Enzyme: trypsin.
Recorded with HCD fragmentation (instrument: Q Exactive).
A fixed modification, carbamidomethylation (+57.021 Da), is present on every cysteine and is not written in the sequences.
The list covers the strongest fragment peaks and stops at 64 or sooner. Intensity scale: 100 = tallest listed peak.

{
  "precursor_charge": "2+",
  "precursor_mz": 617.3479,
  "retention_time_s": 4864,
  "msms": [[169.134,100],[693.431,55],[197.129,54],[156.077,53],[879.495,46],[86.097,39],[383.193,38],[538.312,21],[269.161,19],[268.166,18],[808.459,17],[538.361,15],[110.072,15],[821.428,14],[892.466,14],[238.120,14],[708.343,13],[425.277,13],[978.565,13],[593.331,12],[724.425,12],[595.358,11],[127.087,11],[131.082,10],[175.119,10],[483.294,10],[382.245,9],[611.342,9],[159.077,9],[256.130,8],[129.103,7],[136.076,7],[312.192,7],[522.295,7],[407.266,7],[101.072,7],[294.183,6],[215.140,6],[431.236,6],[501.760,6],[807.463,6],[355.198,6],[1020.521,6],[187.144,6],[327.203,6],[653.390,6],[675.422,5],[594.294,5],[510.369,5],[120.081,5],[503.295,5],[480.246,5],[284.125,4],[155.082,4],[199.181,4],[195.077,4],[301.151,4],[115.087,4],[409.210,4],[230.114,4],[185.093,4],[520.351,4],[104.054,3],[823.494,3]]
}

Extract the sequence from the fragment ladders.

With a charge of 2+, the precursor at m/z 617.3479 amounts to 1232.681 Da as a neutral molecule.

y series | from C-terminus | start H2O + H+ (19.018):
y1 156.077: +137.059 = H
y2 269.161: +113.084 = L/I
y3 382.245: +113.084 = L/I
y4 483.294: +101.049 = T
y6 693.431: +210.137 = maybe L/I + P; order not shown
y7 808.459: +115.028 = D
y8 879.495: +71.036 = A
y9 978.565: +99.070 = V
Last y -> MH+ (whole peptide): 255.12 = a gap, not read here

The b ladder begins at 1.007 (a proton) and is read from the N-terminus:
b2 159.077: +158.070 = maybe A + S, or G + T; order not shown
b3 256.130: +97.053 = P
b4 355.198: +99.068 = V

From these steps alone: [158.070]PVAD[210.137]TLLH. L stands for leucine or isoleucine, which have the same mass.

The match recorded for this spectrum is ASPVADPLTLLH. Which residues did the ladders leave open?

AS accounts for the 158.070 gap (calc. 158.069).
PL accounts for the 210.137 gap (calc. 210.137).
The peptide's calculated mass is 1232.676 Da.

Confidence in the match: confident, 99%
Labelled peaks:
| m/z | ion |
|---|---|
| 86.10 | immonium L/I |
| 110.07 | immonium H |
| 131.08 | a(2)+ |
| 156.08 | y(1)+ |
| 159.08 | b(2)+ |
| 169.13 | int PV-CO |
| 185.09 | int SP |
| 187.14 | int LT-CO |
| 197.13 | int PV |
| 215.14 | int LT |
| 238.12 | b(3)-H2O+ |
| 256.13 | b(3)+ |
| 268.17 | int PVA |
| 269.16 | y(2)+ |
| 284.13 | int ADP |
| 294.18 | int PLT-H2O |
| 312.19 | int PLT |
| 327.20 | a(4)+ |
| 355.20 | b(4)+ |
| 382.25 | y(3)+ |
| 383.19 | int PVAD |
| 425.28 | int PLTL |
| 480.25 | int PVADP |
| 483.29 | y(4)+ |
| 538.31 | y(10)++ |
| 538.36 | int PLTLL |
| 593.33 | int PVADPL |
| 675.42 | y(6)-H2O+ |
| 693.43 | y(6)+ |
| 808.46 | y(7)+ |
| 879.50 | y(8)+ |
| 978.57 | y(9)+ |